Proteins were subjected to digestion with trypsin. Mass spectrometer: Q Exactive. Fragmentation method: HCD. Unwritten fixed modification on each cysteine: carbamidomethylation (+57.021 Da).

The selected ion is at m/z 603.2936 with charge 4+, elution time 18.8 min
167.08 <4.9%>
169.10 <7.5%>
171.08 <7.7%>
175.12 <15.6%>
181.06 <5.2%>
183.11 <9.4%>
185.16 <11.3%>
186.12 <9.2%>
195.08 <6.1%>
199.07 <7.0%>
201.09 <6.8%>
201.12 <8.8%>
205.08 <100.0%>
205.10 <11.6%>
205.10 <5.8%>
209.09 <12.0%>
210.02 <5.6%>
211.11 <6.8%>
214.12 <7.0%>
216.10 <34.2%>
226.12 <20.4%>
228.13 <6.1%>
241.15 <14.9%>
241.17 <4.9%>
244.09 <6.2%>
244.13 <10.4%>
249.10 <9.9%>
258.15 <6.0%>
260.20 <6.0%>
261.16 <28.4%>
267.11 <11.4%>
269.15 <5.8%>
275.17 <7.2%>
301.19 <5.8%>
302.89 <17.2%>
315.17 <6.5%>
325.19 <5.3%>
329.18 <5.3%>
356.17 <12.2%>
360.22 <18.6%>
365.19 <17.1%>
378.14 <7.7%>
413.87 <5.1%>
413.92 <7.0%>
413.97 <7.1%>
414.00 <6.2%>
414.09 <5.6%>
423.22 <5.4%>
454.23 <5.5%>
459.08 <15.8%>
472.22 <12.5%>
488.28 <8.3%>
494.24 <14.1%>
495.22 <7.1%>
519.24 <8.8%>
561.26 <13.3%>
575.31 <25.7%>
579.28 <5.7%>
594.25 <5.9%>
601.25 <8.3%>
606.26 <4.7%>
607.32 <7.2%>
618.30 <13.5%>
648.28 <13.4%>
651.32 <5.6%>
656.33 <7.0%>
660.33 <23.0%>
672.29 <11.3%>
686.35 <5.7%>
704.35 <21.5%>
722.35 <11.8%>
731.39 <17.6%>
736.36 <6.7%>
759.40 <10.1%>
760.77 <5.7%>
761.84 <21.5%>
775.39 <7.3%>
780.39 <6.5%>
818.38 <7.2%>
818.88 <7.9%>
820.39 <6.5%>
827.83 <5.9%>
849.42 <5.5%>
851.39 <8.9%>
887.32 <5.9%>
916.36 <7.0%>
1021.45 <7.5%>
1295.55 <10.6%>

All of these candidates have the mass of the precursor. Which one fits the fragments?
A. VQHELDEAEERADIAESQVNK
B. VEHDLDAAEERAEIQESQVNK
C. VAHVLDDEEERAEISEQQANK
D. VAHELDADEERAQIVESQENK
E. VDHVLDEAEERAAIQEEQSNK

A, which is VQHELDEAEERADIAESQVNK. Matched b and y ion counts: 15 for A, 7 for B, 1 for C, 4 for D and 2 for E.

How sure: 0.99
Fragment ions:
211.11 → b2-17
228.13 → b2
244.13 → y2-17
261.16 → y2
315.17 → internal-SQV
360.22 → y3
365.19 → b3
472.22 → internal-ERAD
488.28 → y4
494.24 → b4
495.22 → internal-HELD
575.31 → y5
607.32 → b5
686.35 → y6-18
704.35 → y6
722.35 → b6
761.84 → b13^2
775.39 → y7
780.39 → y14^2
818.38 → b14^2
818.88 → b14^2+i
851.39 → b7